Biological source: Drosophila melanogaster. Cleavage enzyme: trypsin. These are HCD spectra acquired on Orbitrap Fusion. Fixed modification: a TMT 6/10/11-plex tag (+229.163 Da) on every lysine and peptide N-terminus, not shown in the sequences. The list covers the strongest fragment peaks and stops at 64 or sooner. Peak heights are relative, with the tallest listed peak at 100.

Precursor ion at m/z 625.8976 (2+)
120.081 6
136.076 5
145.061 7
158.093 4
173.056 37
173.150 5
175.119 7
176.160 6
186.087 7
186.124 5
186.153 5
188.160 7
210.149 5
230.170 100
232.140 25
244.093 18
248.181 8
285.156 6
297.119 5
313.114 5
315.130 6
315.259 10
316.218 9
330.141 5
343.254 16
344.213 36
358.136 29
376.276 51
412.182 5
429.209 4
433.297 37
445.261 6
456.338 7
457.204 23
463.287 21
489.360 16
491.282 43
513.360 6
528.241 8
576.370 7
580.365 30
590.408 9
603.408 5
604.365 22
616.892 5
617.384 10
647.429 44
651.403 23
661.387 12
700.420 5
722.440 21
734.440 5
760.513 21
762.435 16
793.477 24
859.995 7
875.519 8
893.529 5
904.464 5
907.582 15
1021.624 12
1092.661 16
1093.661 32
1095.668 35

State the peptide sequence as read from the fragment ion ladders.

Neutral precursor mass: 1249.781 Da, from m/z 625.8976 at charge 2+.

y series, reading in from the C-terminus, initial value water plus a proton (19.018):
y1 376.276: +357.258 = K(+229.16)
y2 489.360: +113.084 = L/I
y3 590.408: +101.048 = T
y4 647.429: +57.021 = G
y5 760.513: +113.084 = L/I
y6 907.582: +147.069 = F
From the last y ion to the intact peptide (MH+): 343.21 = N with the terminal +229.16

Here is the b series, read from the N-terminus and starting from a proton (1.007):
b1 344.213: +343.206 = N with the terminal +229.16
b2 491.282: +147.069 = F
b3 604.365: +113.083 = L/I
b4 661.387: +57.022 = G
b5 762.435: +101.048 = T
b6 875.519: +113.084 = L/I
From the final b ion to the full peptide (MH+, water subtracted): 357.26 = K(+229.16)

Peptide matched to the spectrum: NFIGTLK, computed mass 1249.780 Da. The mass differences alone cannot distinguish L from I.

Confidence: confident
Marked peaks: immonium F (120.081), tag ion (230.170), a1 (316.218), b1 (344.213), y1 (376.276), a2 (463.287), y2 (489.360), b2 (491.282), a3 (576.370), y3 (590.408), b3 (604.365), parent-H2O 2+ (616.892), parent-NH3 2+ (617.384), y4 (647.429), b4 (661.387), a5 (734.440), y5 (760.513), b5 (762.435), b6 (875.519), y6 (907.582)